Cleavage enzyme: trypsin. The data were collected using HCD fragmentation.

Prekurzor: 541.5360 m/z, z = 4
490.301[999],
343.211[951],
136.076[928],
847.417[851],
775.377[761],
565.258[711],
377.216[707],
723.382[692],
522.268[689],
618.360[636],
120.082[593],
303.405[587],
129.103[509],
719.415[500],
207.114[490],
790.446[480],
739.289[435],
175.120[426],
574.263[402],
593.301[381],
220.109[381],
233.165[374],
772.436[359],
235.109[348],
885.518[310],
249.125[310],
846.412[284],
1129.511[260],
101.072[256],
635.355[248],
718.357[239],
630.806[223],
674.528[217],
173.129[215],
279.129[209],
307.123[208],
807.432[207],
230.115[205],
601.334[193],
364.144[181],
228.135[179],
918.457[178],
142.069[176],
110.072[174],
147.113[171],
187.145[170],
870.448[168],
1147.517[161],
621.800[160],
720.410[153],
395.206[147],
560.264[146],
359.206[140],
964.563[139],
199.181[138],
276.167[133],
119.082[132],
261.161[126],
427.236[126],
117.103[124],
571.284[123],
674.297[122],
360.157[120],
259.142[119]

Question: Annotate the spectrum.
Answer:
mz,ion
101.072,immonium Q
110.072,immonium H
175.120,y1
228.135,b2
259.142,y2-NH3
276.167,y2
359.206,y3-H2O
377.216,y3
490.301,y4
565.258,b11-H2O++
574.263,b11++
601.334,y5-NH3
618.360,y5
621.800,b12-H2O++
630.806,b12++
674.297,b6
772.436,y7-H2O
790.446,y7
885.518,y8-H2O
1129.511,b11-H2O
1147.517,b11

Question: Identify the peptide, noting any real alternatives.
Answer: VQDGHHVSEGTILATQLTTR - 0.99

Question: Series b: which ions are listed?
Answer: b2, b6, b11 and b12.

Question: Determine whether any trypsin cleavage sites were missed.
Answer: No missed sites.

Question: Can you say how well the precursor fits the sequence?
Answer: Computed m/z 541.5343, giving +3.2 ppm error.

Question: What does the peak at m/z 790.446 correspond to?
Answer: What appears at m/z 790.446 is y7, namely the last 7 residues (ATQLTTR), charge 1+.